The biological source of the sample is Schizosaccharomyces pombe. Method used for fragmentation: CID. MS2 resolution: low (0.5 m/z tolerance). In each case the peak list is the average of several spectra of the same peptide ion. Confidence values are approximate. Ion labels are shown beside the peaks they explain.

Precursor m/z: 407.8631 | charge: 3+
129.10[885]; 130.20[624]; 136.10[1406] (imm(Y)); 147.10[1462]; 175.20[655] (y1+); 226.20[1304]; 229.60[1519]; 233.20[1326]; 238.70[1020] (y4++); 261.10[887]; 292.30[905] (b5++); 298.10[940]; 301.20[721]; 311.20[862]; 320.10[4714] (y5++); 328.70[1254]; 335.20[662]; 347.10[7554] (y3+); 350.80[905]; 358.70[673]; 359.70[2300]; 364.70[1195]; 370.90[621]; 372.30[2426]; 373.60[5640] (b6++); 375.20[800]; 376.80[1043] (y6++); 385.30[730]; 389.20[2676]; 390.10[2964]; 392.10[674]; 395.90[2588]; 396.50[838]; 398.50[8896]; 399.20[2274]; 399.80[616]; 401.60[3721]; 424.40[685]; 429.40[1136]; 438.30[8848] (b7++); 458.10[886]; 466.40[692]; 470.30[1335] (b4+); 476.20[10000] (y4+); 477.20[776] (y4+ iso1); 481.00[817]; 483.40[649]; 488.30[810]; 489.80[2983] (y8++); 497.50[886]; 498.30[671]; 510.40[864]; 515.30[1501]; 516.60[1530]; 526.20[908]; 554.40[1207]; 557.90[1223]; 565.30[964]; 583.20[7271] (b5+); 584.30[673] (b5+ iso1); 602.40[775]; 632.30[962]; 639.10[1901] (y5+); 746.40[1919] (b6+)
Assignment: DKPELYEGDR
Posterior probability: 99%
Elemental formula: C52H80N14O20; Calculated mass: 1220.5673 Da; Taxon: Schizosaccharomyces pombe